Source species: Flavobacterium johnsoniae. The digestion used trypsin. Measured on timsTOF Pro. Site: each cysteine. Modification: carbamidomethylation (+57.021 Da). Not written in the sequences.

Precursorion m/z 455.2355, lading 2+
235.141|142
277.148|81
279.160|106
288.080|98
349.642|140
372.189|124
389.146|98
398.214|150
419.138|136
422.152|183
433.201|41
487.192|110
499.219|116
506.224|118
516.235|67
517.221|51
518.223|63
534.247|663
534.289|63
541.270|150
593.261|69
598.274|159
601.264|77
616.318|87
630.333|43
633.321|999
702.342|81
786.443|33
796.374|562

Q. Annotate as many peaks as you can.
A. 433.201 y_4, 534.247 y_5, 633.321 y_6, 796.374 y_7, 277.148 b_2, 534.289 b_5, 516.235 y_5-H2O, 517.221 y_5-NH3

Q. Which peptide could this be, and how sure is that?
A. IYVTGNDK (99%)

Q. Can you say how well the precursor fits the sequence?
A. The m/z calculates to 455.2374, so the error is -4.3 ppm.

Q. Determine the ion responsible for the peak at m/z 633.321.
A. The ion y_6 gives the peak at m/z 633.321; it corresponds to the last 6 residues (VTGNDK), charge 1+.

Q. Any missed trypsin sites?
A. Zero.

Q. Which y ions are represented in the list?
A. y4, y5, y6 and y7.